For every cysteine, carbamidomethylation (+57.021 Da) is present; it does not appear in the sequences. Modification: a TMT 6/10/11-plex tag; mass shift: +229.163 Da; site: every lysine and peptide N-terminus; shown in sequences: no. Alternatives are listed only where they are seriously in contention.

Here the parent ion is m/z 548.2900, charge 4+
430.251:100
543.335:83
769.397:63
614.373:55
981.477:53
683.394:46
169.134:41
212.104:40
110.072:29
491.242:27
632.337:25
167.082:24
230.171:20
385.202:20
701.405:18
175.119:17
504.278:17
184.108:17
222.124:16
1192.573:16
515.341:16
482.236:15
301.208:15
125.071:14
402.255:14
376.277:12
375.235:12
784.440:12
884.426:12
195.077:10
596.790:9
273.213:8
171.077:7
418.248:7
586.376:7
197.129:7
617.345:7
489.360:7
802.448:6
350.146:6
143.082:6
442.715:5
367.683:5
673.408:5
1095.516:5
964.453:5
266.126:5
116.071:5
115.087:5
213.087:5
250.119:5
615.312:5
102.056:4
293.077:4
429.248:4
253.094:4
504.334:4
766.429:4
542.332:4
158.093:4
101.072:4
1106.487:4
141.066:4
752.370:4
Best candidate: AELASTPVPNPDHQESLR
Confidence in the match: 0.99
Other candidates: n/a
Formula: C91[13C]4H153N26[15N]O32 | Matched intensity: 85% | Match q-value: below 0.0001 | Taxon: Mus musculus | Residues whose order the peaks leave open: P7-V8, S16-L17
Fragment ions: 101.072 is immonium Q | 102.056 is immonium E | 110.072 is immonium H | 158.093 is y1-NH3 | 169.134 is PV-CO internal | 175.119 is y1 | 184.108 is PN-CO internal | 197.129 is PV internal | 212.104 is PN internal | 213.087 is PD internal | 230.171 is tag ion | 253.094 is DH internal | 266.126 is HQ internal | 273.213 is a1 | 301.208 is b1 | 350.146 is PDH internal | 375.235 is y3 | 385.202 is y6++ | 402.255 is a2 | 430.251 is b2 | 442.715 is y7++ | 482.236 is y8-H2O++ | 491.242 is y8++ | 504.278 is y4 | 515.341 is a3 | 543.335 is b3 | 586.376 is a4 | 596.790 is y10++ | 614.373 is b4 | 615.312 is y5-NH3 | 632.337 is y5 | 673.408 is a5 | 683.394 is b5-H2O | 701.405 is b5 | 752.370 is y6-NH3 | 769.397 is y6 | 784.440 is b6-H2O | 802.448 is b6 | 884.426 is y7 | 964.453 is y8-NH3 | 981.477 is y8 | 1095.516 is y9 | 1192.573 is y10

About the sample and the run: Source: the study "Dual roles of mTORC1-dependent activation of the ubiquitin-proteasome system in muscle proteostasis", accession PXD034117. Sampled organism(s): Mus musculus. Recorded for this sample: material: skeletal muscle. The sample was digested using trypsin. Mass spectrometer used: Q Exactive HF.